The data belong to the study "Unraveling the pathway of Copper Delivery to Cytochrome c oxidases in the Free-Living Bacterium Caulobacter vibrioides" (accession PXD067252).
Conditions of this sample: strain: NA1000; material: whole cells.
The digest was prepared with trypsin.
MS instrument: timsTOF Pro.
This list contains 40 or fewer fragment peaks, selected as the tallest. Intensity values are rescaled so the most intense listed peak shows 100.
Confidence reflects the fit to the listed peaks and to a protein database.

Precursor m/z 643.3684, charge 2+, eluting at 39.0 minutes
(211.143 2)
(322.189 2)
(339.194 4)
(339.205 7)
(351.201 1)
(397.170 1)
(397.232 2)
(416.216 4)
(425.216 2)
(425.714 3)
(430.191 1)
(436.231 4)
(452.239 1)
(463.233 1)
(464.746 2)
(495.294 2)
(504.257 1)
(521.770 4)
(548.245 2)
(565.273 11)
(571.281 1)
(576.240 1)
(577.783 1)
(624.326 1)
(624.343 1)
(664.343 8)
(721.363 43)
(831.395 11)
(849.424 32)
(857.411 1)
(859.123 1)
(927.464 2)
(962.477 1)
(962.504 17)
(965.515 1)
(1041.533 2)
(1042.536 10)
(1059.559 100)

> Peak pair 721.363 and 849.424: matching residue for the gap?
For a gap of 128.061, the match is glutamine (Q), with residue mass 128.059.

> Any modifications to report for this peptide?
No, nothing to report.

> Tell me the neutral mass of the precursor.
Neutral mass = 2 × (m/z − 1.00728) = 1284.722 Da.

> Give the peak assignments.
- 322.189: y2
- 436.231: y3
- 565.273: y4
- 664.343: y5
- 721.363: y6
- 849.424: y7
- 425.216: y7++
- 962.504: y8
- 1059.559: y9
- 548.245: y4-NH3
- 1042.536: y9-NH3
- 521.770: y9-NH3++
- 211.143: int(IP)
- 339.205: int(PLQ)
- 495.294: int(PLQGV)

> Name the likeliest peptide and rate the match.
{"LIPLQGVENFR": "99%"}

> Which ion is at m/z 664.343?
m/z 664.343 represents y5, namely the last 5 residues (VENFR), charge 1+.

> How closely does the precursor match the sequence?
The m/z should be 643.3668 in theory, so the error is +2.5 ppm.

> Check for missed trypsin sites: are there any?
Count: 0.